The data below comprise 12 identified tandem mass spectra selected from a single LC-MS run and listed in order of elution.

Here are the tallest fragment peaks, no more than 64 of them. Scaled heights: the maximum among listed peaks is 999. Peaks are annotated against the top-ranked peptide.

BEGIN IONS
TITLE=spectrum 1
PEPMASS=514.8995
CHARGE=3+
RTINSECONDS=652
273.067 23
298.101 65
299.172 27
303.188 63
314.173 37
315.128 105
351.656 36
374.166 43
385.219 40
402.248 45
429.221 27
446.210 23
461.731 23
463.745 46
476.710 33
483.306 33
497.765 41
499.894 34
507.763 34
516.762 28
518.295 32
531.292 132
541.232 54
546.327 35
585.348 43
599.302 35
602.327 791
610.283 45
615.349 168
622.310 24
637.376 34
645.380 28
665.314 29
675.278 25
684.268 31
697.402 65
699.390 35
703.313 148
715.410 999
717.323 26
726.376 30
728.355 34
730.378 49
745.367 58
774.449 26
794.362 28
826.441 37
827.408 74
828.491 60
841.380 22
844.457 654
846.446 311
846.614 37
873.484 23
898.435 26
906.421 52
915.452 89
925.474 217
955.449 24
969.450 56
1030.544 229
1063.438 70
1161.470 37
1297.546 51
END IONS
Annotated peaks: {"y6-H2O²⁺": 351.656, "b7²⁺": 476.710, "b8²⁺": 541.232, "y10²⁺": 610.283, "y11²⁺": 703.313, "y9": 1063.438, "b10": 1297.546}
Ranking: {"HWRPDMEETDAR": "highly likely"}

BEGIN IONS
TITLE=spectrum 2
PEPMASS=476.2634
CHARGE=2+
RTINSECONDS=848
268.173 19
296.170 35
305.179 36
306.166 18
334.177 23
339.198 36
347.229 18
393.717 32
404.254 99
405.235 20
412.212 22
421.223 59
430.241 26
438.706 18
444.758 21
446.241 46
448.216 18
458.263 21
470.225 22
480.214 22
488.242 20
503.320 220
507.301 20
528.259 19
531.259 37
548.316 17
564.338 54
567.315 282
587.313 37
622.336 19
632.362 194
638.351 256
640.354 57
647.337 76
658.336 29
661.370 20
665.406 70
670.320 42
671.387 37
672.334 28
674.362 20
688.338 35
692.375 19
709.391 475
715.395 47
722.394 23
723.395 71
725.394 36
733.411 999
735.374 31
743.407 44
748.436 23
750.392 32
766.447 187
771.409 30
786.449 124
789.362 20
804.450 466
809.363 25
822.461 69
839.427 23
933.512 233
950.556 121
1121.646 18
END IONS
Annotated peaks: {"y3": 305.179, "AYV internal": 334.177, "y4": 404.254, "y5": 567.315, "y6": 638.351, "b6": 647.337, "y7-NH3": 692.375, "y7": 709.391, "y8-H2O": 804.450, "y8": 822.461}
Ranking: {"ELAAYVASK": "highly likely"}
Probably mixed in: FATEGVTVK, charge 2, m/z 476.26; its peaks: y3 347.229, y5 503.320, y6 632.362, y7 733.411

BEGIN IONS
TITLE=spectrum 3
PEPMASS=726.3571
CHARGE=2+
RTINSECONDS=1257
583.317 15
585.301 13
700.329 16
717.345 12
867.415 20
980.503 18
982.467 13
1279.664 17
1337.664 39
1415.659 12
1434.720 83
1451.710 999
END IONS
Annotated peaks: {"y10²⁺": 583.317, "b6": 585.301, "b7": 700.329, "precursor-H2O²⁺": 717.345, "y7": 867.415, "y8": 980.503, "y12": 1337.664, "precursor": 1451.710}
Ranking: {"NGDGKIDLEEFSK": "highly likely"}

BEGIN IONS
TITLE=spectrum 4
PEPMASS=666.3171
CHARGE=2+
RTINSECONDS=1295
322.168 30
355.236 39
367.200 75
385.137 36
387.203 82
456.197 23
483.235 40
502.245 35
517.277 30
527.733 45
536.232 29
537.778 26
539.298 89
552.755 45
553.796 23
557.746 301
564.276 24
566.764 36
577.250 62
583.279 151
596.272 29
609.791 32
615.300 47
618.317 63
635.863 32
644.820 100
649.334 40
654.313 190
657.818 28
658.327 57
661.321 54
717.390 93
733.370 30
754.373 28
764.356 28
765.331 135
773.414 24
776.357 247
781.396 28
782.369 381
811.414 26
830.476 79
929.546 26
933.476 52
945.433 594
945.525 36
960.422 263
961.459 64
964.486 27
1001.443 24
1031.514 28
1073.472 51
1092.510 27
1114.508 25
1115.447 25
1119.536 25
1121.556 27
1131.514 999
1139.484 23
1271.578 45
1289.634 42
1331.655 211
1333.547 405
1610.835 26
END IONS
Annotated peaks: {"y3": 367.200, "b3": 387.203, "y9-NH3²⁺": 557.746, "y5": 583.279, "y6": 654.313, "y7-H2O": 764.356, "y7": 782.369, "y8": 945.433, "y9": 1131.514}
Ranking: {"TVWYQATDGYK": "almost certain"}

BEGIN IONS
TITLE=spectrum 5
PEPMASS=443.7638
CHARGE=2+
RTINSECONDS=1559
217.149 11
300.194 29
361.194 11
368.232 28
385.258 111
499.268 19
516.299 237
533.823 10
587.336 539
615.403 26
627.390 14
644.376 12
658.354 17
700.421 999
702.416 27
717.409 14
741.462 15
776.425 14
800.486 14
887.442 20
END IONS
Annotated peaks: {"b3": 300.194, "y3-NH3": 368.232, "y3": 385.258, "y4-NH3": 499.268, "y4": 516.299, "y5": 587.336, "y6": 700.421}
Ranking: {"SVLAMPLR": "almost certain"}

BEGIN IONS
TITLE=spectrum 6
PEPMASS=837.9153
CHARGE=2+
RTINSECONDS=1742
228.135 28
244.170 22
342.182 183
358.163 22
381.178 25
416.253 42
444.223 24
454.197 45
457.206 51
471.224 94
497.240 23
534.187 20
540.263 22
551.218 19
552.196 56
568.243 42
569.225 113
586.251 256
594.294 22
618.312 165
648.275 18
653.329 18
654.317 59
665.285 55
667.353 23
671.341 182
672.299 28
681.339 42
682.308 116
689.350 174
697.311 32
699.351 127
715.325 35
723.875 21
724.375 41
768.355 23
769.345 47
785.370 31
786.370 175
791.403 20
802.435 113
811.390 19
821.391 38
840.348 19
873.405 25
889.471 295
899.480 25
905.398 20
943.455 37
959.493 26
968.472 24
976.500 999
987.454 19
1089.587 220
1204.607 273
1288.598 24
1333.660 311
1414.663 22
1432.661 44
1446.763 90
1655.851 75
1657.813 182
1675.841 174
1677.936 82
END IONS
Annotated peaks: {"NL internal": 228.135, "y2": 244.170, "b3": 342.182, "LED internal": 358.163, "y4": 416.253, "b4-NH3": 454.197, "b4": 471.224, "b5-H2O": 568.243, "b5-NH3": 569.225, "b5": 586.251, "y12-NH3²⁺": 594.294, "y6": 618.312, "y7-H2O": 671.341, "b6-NH3": 682.308, "y7": 689.350, "y14²⁺": 723.875, "b7-H2O": 768.355, "b7-NH3": 769.345, "b7": 786.370, "y8": 802.435, "b8": 873.405, "y9": 889.471, "b9-H2O": 968.472, "y10": 976.500, "y11": 1089.587, "y12": 1204.607, "y13": 1333.660}
Ranking: {"NNLEDISSLASDTAPK": "almost certain"}

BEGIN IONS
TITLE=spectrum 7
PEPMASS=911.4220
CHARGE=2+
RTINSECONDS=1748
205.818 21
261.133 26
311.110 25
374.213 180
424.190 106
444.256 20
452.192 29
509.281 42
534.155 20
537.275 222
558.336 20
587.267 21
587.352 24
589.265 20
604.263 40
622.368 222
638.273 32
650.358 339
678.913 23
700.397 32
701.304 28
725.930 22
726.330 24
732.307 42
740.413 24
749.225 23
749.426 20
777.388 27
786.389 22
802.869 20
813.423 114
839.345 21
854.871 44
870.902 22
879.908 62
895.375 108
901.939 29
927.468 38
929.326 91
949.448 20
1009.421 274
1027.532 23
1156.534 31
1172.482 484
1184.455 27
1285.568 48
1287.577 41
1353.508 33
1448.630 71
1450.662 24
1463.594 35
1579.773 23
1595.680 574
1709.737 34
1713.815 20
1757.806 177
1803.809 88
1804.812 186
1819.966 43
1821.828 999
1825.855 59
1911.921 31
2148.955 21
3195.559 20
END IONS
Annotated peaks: {"M[Oxidation]Y internal": 311.110, "b3": 374.213, "IM[Oxidation]Y internal": 424.190, "a4": 509.281, "b4": 537.275, "a5": 622.368, "b5": 650.358, "y6": 732.307, "b6-CH4SO": 749.426, "b6": 813.423, "y13²⁺": 854.871, "y7": 895.375, "b7": 927.468, "y8": 1009.421, "y9": 1172.482, "y10": 1285.568, "y11": 1448.630, "y12": 1595.680, "precursor": 1821.828}
Ranking: {"LIM[Oxidation]YIYNYEEDDPK": "almost certain"}

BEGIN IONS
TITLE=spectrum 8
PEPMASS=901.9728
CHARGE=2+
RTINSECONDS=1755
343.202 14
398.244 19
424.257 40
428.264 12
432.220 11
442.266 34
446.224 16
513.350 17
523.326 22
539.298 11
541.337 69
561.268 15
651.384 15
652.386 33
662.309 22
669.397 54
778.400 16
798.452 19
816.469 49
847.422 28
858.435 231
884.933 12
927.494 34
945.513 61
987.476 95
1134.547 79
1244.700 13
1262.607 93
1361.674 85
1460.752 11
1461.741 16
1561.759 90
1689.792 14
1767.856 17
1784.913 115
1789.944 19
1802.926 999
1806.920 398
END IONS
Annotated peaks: {"b3": 343.202, "b4-H2O": 424.257, "y3": 432.220, "b4": 442.266, "b5-H2O": 523.326, "b5": 541.337, "y4": 561.268, "b6-H2O": 651.384, "y5": 662.309, "b6": 669.397, "b7-H2O": 798.452, "b7": 816.469, "y7": 858.435, "b8-H2O": 927.494, "b8": 945.513, "y8": 987.476, "y9": 1134.547, "y10": 1262.607, "y11": 1361.674, "y12": 1460.752, "y13": 1561.759, "precursor": 1802.926}
Ranking: {"LQTVVQFEPVTEEQR": "almost certain"}

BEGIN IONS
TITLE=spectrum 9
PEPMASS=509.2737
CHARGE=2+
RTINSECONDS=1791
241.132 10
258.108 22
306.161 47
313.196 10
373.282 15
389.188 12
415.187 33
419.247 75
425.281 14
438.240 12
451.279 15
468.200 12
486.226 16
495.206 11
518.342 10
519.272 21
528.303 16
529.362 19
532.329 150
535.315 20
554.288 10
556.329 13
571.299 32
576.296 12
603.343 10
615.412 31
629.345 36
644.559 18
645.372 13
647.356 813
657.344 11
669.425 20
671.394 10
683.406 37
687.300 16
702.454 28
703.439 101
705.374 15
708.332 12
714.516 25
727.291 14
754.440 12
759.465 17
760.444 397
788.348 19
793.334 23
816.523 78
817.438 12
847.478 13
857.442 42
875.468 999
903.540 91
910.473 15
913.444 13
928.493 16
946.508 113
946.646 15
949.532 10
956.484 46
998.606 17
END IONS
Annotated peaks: {"b3": 258.108, "y2": 306.161, "ADID internal": 415.187, "y3": 419.247, "y7²⁺": 438.240, "b5": 486.226, "y4": 532.329, "y5-H2O": 629.345, "y5": 647.356, "y6": 760.444, "y7": 875.468, "y8-H2O": 928.493, "y8": 946.508}
Ranking: {"AADIDLLMR": "almost certain"}

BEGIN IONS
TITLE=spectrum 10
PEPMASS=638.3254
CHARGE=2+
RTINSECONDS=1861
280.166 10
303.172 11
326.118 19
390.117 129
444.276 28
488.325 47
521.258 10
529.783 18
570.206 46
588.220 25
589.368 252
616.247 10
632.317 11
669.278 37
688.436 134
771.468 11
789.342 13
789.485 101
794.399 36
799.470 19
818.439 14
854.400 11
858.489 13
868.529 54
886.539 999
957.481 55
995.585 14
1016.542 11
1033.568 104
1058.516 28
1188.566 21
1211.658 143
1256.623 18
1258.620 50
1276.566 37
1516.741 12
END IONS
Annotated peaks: {"b3-CH4SO": 326.118, "b3": 390.117, "y4": 488.325, "b5-H2O": 570.206, "b5": 588.220, "y5": 589.368, "b6-H2O": 669.278, "y6": 688.436, "y7-H2O": 771.468, "y7": 789.485, "y8-H2O": 868.529, "y8": 886.539, "y9-NH3": 1016.542, "y9": 1033.568}
Ranking: {"[Gln->pyro-Glu]-QMM[Oxidation]PTVTTVIR": "almost certain"}

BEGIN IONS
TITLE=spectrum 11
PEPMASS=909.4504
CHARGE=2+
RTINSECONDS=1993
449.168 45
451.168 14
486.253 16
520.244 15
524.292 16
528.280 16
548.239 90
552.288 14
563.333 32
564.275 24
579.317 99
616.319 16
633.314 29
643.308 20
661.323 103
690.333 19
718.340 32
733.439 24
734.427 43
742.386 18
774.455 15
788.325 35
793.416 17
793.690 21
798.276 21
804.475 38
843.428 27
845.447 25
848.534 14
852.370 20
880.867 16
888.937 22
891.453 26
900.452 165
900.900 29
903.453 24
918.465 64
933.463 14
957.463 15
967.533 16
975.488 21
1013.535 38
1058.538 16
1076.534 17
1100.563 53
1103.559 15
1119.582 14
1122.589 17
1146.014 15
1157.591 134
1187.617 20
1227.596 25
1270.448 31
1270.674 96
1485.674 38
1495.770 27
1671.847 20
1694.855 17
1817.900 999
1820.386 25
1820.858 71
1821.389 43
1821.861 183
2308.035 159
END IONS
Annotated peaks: {"b4": 449.168, "a5": 520.244, "b5": 548.239, "y5": 579.317, "b6-H2O": 643.308, "b6": 661.323, "b7": 718.340, "y6": 742.386, "y7": 843.428, "y8": 900.452, "b9": 918.465, "b10-H2O": 957.463, "b10": 975.488, "y9": 1013.535, "b11": 1076.534, "y10": 1100.563, "y11": 1157.591, "y12": 1270.674, "precursor": 1817.900}
Ranking: {"FGDEVLGSLGTYPTYAK": "almost certain"}

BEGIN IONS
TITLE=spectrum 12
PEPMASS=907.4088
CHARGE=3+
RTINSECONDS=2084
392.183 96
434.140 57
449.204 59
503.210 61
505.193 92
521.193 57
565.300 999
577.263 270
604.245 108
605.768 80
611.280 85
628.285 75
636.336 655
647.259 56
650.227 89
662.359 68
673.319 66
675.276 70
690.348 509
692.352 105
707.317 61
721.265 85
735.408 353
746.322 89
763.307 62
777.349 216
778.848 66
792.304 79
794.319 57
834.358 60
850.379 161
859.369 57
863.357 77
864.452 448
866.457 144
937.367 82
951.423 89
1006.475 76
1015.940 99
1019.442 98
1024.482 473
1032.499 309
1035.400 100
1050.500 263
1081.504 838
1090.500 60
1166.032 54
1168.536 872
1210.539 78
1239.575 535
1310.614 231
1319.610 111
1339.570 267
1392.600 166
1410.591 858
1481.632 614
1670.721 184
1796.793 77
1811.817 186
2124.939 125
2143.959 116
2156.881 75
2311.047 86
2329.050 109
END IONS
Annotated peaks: {"b3": 392.183, "b4": 449.204, "y5": 565.300, "b5": 577.263, "y12-H2O²⁺": 611.280, "y6": 636.336, "b6-NH3": 673.319, "b6": 690.348, "y7": 735.408, "b7": 850.379, "y8": 864.452, "b8": 951.423, "y9-H2O": 1006.475, "y19²⁺": 1015.940, "y9": 1024.482, "b9-H2O": 1032.499, "b9": 1050.500, "y10": 1081.504, "y11": 1168.536, "b10": 1210.539, "y12": 1239.575, "y13": 1310.614, "b11": 1339.570, "b12-H2O": 1392.600, "b13": 1481.632, "y16": 1670.721, "y20": 2143.959, "y22-H2O": 2311.047, "y22": 2329.050}
Ranking: {"DLYGQIC[Carbamidomethyl]TVC[Carbamidomethyl]EAAASGC[Carbamidomethyl]EVAPSSFK": "almost certain"}

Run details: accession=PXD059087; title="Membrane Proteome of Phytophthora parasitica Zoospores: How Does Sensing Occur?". Material from Phytophthora nicotianae was analysed. Experimental condition: material: zoospore flagella membrane fraction; time: zoospore stage; medium: V8 liquid medium, then 2% water agar for 7 days, zoospores released in water; extract: membrane-enriched (Mem-PER), SDS-PAGE gel band in-gel tryptic digest. Proteins were cut into peptides with trypsin. The experiment used timsTOF Pro as its mass spectrometer.